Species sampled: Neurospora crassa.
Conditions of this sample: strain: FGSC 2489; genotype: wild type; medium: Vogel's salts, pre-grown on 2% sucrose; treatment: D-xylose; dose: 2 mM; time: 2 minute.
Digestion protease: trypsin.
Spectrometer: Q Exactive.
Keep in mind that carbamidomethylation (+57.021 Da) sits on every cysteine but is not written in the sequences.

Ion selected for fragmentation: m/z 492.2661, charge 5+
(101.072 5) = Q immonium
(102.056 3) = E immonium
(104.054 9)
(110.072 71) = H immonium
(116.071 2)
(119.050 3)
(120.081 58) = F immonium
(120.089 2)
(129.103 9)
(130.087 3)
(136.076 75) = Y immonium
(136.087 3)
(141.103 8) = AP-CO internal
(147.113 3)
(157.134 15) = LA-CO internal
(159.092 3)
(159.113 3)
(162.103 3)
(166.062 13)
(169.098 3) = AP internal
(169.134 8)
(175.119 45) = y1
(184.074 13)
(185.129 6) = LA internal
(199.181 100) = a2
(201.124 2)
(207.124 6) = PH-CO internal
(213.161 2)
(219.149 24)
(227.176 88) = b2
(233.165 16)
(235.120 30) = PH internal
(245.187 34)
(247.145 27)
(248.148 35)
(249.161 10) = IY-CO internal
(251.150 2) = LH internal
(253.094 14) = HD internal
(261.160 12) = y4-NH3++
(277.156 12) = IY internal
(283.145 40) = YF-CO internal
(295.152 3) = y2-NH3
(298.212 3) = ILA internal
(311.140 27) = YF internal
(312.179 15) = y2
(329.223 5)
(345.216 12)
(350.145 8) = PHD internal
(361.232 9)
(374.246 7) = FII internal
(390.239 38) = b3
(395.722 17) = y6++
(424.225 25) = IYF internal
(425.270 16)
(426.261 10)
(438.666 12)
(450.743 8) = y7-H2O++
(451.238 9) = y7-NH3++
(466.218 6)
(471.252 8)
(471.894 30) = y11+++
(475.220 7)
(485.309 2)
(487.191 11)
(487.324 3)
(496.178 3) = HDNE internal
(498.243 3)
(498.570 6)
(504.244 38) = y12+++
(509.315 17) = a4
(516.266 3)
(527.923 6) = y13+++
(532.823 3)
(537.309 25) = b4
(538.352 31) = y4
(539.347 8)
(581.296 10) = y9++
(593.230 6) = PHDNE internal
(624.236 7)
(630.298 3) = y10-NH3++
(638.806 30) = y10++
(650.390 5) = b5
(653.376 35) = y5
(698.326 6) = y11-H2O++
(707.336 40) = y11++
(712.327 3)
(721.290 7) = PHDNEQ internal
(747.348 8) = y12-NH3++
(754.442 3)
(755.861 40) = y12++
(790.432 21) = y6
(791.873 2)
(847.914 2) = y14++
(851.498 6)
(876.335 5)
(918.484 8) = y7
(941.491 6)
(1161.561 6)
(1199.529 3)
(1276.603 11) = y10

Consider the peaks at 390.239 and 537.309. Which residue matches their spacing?
The separation is 147.070, consistent with phenylalanine (F) at residue mass 147.068.

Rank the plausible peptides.
IIYFIILAPHDNEQHDLLHR (almost certain, 99%)

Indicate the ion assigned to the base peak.
mz=199.181; ion=a2; description=the first 2 residues (II), charge 1+, minus CO

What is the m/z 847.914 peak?
That's y14++ at m/z 847.914, in other words the last 14 residues (LAPHDNEQHDLLHR), charge 2+.

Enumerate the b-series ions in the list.
b2, b3, b4 and b5.

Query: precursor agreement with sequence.
A theoretical m/z of 492.2666 puts the error at -1.0 ppm.